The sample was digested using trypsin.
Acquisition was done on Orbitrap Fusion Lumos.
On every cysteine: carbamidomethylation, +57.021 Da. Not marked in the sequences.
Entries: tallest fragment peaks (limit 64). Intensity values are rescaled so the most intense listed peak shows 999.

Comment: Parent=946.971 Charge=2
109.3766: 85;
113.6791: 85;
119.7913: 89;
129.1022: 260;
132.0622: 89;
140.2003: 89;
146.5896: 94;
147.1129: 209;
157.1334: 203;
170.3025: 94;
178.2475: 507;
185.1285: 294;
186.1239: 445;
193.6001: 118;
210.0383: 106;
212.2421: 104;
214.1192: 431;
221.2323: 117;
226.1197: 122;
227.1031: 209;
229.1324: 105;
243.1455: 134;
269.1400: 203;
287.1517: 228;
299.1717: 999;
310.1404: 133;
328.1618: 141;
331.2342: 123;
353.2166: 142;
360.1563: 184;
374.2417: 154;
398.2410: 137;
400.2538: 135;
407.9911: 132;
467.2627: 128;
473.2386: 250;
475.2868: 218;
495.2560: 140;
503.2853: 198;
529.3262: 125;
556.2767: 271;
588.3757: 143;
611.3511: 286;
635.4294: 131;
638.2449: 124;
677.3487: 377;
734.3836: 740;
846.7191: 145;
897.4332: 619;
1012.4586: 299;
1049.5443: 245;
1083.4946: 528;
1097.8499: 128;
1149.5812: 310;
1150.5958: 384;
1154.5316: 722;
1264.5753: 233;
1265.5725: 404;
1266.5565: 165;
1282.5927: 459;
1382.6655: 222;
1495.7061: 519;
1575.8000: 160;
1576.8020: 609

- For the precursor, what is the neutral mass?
  1891.927 Da, obtained as 2 × (m/z − 1.00728).

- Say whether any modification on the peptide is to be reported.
  No.

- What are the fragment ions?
  147.1129 (y1+), 331.2342 (y3+), 503.2853 (y5+), 677.3487 (y7+), 897.4332 (y9+), 1012.4586 (y10+), 1083.4946 (y11+), 1154.5316 (y12+), 1282.5927 (y13+), 1495.7061 (y15+), 185.1285 (b2+), 299.1717 (b3+), 398.2410 (b4+), 611.3511 (b6+), 129.1022 (y1-H2O+), 1264.5753 (y13-H2O+), 1265.5725 (y13-NH3+), 495.2560 (b5-NH3+), 157.1334 (a2+), 186.1239 (int NV-CO), 214.1192 (int NV), 328.1618 (int NVN)

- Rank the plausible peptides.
  AINVNVQAADGYSSGDAIK (confident, 99%)